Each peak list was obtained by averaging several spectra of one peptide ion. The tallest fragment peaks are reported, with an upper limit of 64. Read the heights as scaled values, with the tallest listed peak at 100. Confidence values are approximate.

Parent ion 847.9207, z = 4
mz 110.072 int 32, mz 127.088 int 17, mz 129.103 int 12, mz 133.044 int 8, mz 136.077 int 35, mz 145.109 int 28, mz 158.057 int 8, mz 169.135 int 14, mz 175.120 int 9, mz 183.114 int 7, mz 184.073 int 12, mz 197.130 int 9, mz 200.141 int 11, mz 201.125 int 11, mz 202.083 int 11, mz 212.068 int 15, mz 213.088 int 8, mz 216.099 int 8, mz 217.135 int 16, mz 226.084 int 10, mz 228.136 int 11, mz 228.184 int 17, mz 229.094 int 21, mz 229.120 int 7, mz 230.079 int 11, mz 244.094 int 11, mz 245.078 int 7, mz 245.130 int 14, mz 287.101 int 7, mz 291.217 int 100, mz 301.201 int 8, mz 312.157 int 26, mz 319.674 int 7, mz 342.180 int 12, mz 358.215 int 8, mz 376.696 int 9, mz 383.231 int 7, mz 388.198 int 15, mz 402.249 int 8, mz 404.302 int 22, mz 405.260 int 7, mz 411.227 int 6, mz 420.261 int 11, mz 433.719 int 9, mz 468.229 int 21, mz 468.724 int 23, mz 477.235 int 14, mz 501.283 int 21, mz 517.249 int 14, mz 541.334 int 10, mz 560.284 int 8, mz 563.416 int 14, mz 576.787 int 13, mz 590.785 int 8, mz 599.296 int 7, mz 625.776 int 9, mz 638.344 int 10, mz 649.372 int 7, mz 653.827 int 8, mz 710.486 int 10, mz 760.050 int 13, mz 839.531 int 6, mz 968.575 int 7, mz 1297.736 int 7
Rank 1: (+144.10)-NELHNNS(+79.97)PFLIC(+57.02)SNNITDIEEFK(+144.10)K(+144.10)
Est. probability: 50%
Alternatives: (+144.10)-NELHNNSPFLIC(+57.02)S(+79.97)NNITDIEEFK(+144.10)K(+144.10) 45%
Too few site-determining ions to place the modification firmly.
Fragment ions, assuming the first: 110.07 H immonium, 133.04 C(cam) immonium, 145.11 whole tag, 291.22 y1, 319.67 b4²⁺, 342.18 int NNI, 358.22 int PFL, 376.70 b5²⁺, 388.20 b2, 433.72 b6²⁺, 468.23 b7-H3PO4²⁺, 468.72 b7-H3PO4²⁺ isotope, 501.28 b3, 541.33 y6²⁺, 563.42 y2, 638.34 b4, 649.37 y8²⁺, 710.49 y3, 839.53 y4, 968.58 y5, 1297.74 y8

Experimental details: Taxonomy: Plasmodium falciparum. Peptides were fragmented with HCD.